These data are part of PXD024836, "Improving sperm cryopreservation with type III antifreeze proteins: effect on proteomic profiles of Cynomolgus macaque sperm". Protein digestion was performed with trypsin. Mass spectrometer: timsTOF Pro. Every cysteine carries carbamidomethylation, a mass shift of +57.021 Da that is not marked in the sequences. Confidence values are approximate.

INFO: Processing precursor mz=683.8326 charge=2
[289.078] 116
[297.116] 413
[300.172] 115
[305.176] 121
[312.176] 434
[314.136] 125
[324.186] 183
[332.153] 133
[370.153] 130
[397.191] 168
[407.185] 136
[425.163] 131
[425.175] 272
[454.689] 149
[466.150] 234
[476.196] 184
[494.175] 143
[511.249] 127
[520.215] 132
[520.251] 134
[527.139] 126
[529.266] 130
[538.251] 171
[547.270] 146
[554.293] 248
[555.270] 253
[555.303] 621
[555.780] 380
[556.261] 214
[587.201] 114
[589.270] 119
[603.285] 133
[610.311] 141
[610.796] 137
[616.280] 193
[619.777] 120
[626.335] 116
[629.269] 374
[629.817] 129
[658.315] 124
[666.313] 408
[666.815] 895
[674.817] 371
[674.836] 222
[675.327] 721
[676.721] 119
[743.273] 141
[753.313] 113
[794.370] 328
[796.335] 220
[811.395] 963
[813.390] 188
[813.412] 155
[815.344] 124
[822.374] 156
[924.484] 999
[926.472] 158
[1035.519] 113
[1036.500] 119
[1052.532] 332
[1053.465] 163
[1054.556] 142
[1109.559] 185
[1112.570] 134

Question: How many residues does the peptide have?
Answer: 11 residues long.

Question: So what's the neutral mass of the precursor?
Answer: The expression (m/z − 1.00728) × 2 evaluates to 1365.651 Da.

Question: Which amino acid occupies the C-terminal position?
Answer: Residue: arginine (R).

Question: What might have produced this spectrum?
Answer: EQGQLQEELHR
Match confidence: confident
Next best: n/a

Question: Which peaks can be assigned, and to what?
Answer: b3-H2O (297.116) | y2 (312.176) | y6-H2O 2+ (397.191) | b4-H2O (425.175) | b5-H2O (538.251) | y4 (554.293) | b5 (556.261) | y10-H2O 2+ (610.311) | y10-NH3 2+ (610.796) | b6-H2O (666.313) | prec-H2O 2+ (674.836) | prec-NH3 2+ (675.327) | y6-NH3 (794.370) | b7-NH3 (796.335) | y6 (811.395) | y7 (924.484) | y8-NH3 (1035.519) | y8 (1052.532) | y9 (1109.559)